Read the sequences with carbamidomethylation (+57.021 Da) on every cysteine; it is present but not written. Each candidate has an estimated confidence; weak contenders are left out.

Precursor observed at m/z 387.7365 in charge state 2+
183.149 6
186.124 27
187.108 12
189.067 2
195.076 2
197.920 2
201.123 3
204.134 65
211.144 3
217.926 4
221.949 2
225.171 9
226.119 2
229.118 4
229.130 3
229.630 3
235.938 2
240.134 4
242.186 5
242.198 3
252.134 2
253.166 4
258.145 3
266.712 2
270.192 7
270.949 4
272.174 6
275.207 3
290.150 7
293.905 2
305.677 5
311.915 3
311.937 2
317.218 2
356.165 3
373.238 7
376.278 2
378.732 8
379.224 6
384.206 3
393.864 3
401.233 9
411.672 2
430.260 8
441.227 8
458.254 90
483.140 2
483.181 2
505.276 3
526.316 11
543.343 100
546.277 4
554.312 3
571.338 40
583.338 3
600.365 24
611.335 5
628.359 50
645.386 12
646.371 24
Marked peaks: 204.134 y2 +GK | 317.218 y3 +I | 505.276 y5 +MG | 270.192 b2 +RI | 401.233 b3 +M | 458.254 b4 +G | 229.630 b4^2 | 571.338 b5 +I | 628.359 b6 +G | 186.124 y2-H2O | 187.108 y2-NH3 | 253.166 b2-NH3 | 384.206 b3-NH3 | 441.227 b4-NH3 | 554.312 b5-NH3 | 611.335 b6-NH3 | 305.677 b6-H2O^2 | 242.198 a2 | 373.238 a3 | 430.260 a4 | 543.343 a5 | 600.365 a6 | 378.732 parent-H2O^2 | 379.224 parent-NH3^2 | 189.067 int(MG)
Ranking:
* RIMGIGK (98%)
Formula: C33H63N11O8S
Calculated monoisotopic mass: 773.4582 Da
Mass error: +0.3 ppm
Intensity explained: 76%
Bonds covered: 5 of 6
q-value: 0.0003
From protein: DnaJ homolog 1, mitochondrial (CTHT_0030270, G0S3Q7)
Protein's organism: Chaetomium thermophilum
Neutral mass: 773.458 Da
Residues the ladder does not order: R1-I2

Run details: Species of origin: Thermochaetoides thermophila. Recorded for this sample: material: purified mitochondrial complex I. Proteolytic enzyme: trypsin. Instrument used: Orbitrap Fusion Lumos. Fragmentation used: HCD.